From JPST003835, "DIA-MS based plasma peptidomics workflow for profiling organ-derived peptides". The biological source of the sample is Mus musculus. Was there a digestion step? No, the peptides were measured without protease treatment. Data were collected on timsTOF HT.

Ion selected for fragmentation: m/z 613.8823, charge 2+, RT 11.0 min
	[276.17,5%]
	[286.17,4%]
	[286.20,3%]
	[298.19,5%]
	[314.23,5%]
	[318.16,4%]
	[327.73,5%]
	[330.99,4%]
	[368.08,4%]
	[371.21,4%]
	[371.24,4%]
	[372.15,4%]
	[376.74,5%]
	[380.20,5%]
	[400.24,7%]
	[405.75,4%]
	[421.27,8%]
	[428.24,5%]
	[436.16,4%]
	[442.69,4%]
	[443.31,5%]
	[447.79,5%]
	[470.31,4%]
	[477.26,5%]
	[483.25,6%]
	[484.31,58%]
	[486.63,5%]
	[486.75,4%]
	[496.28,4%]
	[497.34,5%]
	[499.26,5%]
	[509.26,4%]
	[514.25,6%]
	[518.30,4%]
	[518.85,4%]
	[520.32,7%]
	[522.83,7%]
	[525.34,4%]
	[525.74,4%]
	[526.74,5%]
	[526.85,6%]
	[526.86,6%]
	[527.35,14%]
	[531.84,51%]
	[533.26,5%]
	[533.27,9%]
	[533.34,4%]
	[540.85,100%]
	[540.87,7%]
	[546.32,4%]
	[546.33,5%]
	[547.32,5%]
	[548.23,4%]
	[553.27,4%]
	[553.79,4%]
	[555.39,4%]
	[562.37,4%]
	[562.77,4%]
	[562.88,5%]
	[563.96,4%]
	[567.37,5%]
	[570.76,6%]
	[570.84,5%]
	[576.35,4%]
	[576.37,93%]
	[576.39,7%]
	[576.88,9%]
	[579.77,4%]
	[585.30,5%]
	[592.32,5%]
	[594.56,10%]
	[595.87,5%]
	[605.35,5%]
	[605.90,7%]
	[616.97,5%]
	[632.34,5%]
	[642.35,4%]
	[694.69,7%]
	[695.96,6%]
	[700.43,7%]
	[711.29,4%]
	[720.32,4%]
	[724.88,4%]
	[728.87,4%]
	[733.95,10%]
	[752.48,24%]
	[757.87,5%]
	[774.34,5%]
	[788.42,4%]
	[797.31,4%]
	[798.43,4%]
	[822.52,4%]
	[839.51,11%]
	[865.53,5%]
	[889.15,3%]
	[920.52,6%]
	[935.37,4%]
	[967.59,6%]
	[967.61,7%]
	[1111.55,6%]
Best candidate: RKPSLVASKLAG - 0.98
Molecular formula: C54H99N17O15
Theoretical neutral mass: 1225.7507 Da
Cleavages seen: 6 of 11
Protein's organism: Mus musculus
Stretches of unproven order: R1-V6
Matched peaks: 546.32 [y6] | 752.48 [b7] | 376.74 [b7++] | 839.51 [b8] | 967.61 [b9] | 484.31 [b9++] | 540.85 [b10++] | 576.37 [b11++] | 531.84 [b10-H2O++] | 567.37 [b11-H2O++]